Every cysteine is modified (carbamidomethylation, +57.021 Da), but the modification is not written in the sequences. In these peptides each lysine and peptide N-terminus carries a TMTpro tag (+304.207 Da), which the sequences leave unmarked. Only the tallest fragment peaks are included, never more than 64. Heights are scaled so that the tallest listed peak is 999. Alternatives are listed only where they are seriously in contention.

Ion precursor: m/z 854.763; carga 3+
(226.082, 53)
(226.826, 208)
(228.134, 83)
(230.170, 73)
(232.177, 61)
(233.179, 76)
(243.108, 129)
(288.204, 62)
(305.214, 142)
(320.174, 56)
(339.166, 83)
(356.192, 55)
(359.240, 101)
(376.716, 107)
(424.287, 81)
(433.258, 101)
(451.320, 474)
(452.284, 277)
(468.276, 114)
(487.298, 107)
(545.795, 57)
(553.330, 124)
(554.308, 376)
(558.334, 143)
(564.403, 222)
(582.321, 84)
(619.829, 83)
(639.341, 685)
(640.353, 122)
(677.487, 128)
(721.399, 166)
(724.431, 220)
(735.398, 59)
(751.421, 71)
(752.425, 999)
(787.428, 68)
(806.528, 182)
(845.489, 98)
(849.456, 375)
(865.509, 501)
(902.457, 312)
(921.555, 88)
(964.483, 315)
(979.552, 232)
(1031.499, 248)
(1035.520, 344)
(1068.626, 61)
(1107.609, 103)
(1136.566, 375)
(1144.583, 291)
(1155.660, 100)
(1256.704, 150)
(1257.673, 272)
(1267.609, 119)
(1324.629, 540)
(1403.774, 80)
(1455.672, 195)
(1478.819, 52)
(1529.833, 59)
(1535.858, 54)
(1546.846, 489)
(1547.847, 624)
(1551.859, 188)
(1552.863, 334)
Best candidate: YNGILNQMGMTADQYAQALR
Estimated confidence: confident
Modified residues: only the fixed ones
Intensity explained: 49%
Bond coverage: 18 of 19
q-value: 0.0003
Observed mass: 2561.267 Da
Ion assignments: y2 = 288.204, y3 = 359.240, y4 = 487.298, y5 = 558.334, y6 = 721.399, y7 = 849.456, y8 = 964.483, y9 = 1035.520, y10 = 1136.566, y11 = 1267.609, y12 = 1324.629, y13 = 1455.672, b1 = 468.276, b2 = 582.321, b3 = 639.341, b4 = 752.425, b5 = 865.509, b6 = 979.552, b7 = 1107.609, b4-17 = 735.398, a4 = 724.431, internal LN = 228.134, internal NQ = 243.108, internal LNQ = 356.192, tag ion = 305.214

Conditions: Cleavage enzyme: trypsin. Instrument | Orbitrap Fusion Lumos.